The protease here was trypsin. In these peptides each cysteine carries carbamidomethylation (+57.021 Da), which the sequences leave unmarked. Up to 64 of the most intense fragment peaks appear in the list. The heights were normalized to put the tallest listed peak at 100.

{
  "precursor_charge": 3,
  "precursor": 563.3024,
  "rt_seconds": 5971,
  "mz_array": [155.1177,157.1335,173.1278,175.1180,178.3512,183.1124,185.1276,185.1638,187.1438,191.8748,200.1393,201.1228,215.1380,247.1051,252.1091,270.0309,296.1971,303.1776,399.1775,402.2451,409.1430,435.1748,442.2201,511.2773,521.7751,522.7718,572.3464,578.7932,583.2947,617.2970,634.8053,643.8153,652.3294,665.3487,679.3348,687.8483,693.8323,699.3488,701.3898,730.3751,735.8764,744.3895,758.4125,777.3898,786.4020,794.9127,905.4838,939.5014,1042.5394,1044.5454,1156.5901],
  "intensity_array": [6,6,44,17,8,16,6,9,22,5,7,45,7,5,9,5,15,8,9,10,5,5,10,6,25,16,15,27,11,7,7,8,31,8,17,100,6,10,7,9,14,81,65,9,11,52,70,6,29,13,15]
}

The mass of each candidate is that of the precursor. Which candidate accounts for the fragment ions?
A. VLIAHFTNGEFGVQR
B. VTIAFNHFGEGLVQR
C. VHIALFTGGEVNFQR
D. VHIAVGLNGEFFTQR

Pick B, VTIAFNHFGEGLVQR. The b and y ions that match come to 4 for A, 16 for B, 3 for C and 3 for D.

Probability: 0.99
Annotated peaks: 157.1335 = IA-CO internal, 173.1278 = a2, 175.1180 = y1, 183.1124 = b2-H2O, 185.1276 = IA internal, 187.1438 = TI-CO internal, 201.1228 = b2, 215.1380 = TI internal, 252.1091 = NH internal, 296.1971 = b3-H2O, 303.1776 = y2, 399.1775 = FNH internal, 402.2451 = y3, 521.7751 = y9^2, 572.3464 = y5, 578.7932 = y10^2, 643.8153 = y11-NH3^2, 652.3294 = y11^2, 679.3348 = y12-NH3^2, 687.8483 = y12^2, 701.3898 = y6, 735.8764 = y13-NH3^2, 744.3895 = y13^2, 758.4125 = y7, 786.4020 = y14-NH3^2, 794.9127 = y14^2, 905.4838 = y8, 1042.5394 = y9, 1156.5901 = y10